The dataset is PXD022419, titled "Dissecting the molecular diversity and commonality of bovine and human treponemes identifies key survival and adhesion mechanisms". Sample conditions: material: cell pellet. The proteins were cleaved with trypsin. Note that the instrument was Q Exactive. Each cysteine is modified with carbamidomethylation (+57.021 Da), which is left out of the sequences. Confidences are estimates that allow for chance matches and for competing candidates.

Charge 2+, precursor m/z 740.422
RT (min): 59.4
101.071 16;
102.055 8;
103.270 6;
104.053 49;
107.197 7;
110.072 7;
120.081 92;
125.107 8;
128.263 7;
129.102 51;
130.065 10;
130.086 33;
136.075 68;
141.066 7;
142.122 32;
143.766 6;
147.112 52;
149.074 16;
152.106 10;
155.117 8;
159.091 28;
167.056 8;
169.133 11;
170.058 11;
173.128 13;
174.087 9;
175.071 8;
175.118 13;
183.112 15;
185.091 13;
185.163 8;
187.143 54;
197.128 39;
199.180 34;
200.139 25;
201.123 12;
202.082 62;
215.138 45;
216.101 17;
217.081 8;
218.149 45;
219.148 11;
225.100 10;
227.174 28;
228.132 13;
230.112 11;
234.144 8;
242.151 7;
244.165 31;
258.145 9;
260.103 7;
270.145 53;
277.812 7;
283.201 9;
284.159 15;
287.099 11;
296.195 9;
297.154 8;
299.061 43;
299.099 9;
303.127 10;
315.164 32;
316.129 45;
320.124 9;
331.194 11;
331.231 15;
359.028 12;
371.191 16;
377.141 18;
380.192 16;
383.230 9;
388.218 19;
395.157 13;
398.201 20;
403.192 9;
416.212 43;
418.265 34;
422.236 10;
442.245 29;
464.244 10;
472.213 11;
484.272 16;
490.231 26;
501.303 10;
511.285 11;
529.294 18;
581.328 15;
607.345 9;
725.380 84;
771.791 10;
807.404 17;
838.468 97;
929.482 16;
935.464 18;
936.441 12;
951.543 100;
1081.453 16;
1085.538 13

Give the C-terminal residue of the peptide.
Lysine (K).

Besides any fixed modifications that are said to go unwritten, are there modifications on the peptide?
No modifications to list.

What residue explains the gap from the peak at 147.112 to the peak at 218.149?
Spacing 71.037 -> alanine (A), residue mass 71.037.

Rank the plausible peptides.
{"LTSNIILGSYSIAK": "99%"}

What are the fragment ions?
951.543 [y9]; 838.468 [y8]; 725.380 [y7]; 136.075 [imm(Y)]; 187.143 [a2]; 147.112 [y1]; 129.102 [y1-H2O]; 215.138 [b2]; 218.149 [y2]; 416.212 [b4]; 197.128 [b2-H2O]; 418.265 [y4]; 130.086 [y1-NH3]; 315.164 [int. SNI]; 200.139 [y2-H2O]; 398.201 [b4-H2O]; 388.218 [a4]; 529.294 [b5]; 581.328 [y5]; 284.159 [b3-H2O]; 331.231 [y3]; 395.157 [int. GSYS]; 201.123 [y2-NH3]; 511.285 [b5-H2O]; 303.127 [int. TSN]; 501.303 [a5]; 258.145 [int. LGS]; 297.154 [int. SNI-H2O]